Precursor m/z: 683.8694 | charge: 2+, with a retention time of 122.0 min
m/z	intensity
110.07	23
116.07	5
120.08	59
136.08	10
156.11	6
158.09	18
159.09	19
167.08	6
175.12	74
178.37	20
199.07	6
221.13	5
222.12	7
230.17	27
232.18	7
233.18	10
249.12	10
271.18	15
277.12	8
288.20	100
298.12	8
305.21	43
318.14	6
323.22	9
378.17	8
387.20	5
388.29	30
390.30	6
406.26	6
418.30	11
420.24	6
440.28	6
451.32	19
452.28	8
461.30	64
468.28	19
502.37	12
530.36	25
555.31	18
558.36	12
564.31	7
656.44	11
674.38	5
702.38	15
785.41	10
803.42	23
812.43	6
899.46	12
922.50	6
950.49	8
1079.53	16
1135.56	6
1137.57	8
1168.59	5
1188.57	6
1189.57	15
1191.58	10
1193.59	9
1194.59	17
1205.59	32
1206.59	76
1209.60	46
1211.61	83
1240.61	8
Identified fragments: 175.12 [y1 +R]; 288.20 [y2 +L]; 564.31 [y4 +FE]; 812.43 [y6 +FT]; 899.46 [y7 +S]; 468.28 [b1 +[TMTpro]-Y]; 555.31 [b2 +S]; 702.38 [b3 +F]; 803.42 [b4 +T]; 950.49 [b5 +F]; 1079.53 [b6 +E]; 158.09 [y1-NH3]; 271.18 [y2-NH3]; 785.41 [b4-H2O]; 440.28 [a1]; 674.38 [a3]; 922.50 [a5]; 378.17 [int(TFE)]; 120.08 [Imm-F]; 136.08 [Imm-Y]; 305.21 [intact tag]
Plausible peptides:
  [TMTpro]-YSFTFELR [0.99]
Mods: a TMTpro tag on the N-terminus
Chemical formula: C59[13C]7H96N12[15N]2O17
Calculated mass: 1365.7253 Da
Precursor error: -0.8 ppm
Intensity explained: 40%
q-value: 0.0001
Order not fixed by the main ion series: none

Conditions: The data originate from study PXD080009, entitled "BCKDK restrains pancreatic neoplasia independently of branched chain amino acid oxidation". The biological material was derived from Mus musculus. Mouse pancreas tissue from a KRAS G12D PanIN model was analysed to study the role of BCKDK and BCKDH complex loss in pancreatic neoplasia. Phosphopeptides were enriched and quantified with TMT 16-plex labelling. Recorded for this sample: material: pancreas tissue; extract: phosphopeptide enrichment (Fe-NTA). Proteolytic enzyme: trypsin. Mass spectrometer: Orbitrap Fusion Lumos. Fragmentation method: HCD.